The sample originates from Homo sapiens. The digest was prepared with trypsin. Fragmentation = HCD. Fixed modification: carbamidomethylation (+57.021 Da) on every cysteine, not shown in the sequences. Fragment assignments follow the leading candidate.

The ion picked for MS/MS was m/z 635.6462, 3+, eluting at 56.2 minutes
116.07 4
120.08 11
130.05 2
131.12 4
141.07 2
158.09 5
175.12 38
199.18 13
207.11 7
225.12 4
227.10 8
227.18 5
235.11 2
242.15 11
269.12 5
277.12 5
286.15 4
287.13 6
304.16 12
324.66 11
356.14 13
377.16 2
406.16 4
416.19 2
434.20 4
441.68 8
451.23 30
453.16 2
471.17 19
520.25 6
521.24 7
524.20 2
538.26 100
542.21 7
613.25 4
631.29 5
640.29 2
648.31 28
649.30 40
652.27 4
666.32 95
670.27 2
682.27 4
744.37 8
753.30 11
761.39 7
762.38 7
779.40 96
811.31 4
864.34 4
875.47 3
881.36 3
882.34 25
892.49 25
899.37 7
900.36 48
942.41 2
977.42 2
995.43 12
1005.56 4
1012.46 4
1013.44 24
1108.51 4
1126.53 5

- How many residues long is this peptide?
  The peptide has 17 residues.

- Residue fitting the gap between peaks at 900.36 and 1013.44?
  The step is 113.08; leucine or isoleucine (L/I) has residue mass 113.08 and matches it.

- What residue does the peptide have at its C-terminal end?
  The residue is arginine (R).

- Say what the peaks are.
  175.12 = y1+; 304.16 = y2+; 451.23 = y3+; 538.26 = y4+; 666.32 = y5+; 779.40 = y6+; 892.49 = y7+; 1005.56 = y8+; 542.21 = b5+; 613.25 = b6+; 670.27 = b7+; 900.36 = b9+; 1013.44 = b10+; 1126.53 = b11+; 158.09 = y1-NH3+; 286.15 = y2-H2O+; 287.13 = y2-NH3+; 434.20 = y3-NH3+; 520.25 = y4-H2O+; 521.24 = y4-NH3+; 648.31 = y5-H2O+; 649.30 = y5-NH3+; 324.66 = y5-H2O++; 761.39 = y6-H2O+; 762.38 = y6-NH3+; 524.20 = b5-H2O+; 753.30 = b8-H2O+; 882.34 = b9-H2O+; 995.43 = b10-H2O+; 1108.51 = b11-H2O+; 199.18 = int(LL-CO); 207.11 = int(SF-CO); 227.10 = int(PE); 227.18 = int(LL); 235.11 = int(SF); 242.15 = int(LQ); 277.12 = int(FE); 356.14 = int(PEE); 471.17 = int(PEEN[+0.9840]); 120.08 = immonium F

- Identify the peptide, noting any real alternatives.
  #1 APEEN[+0.9840]AGTELLLQSFER - high

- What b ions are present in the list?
  b5, b6, b7, b9, b10 and b11.

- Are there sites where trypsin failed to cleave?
  Count: 0.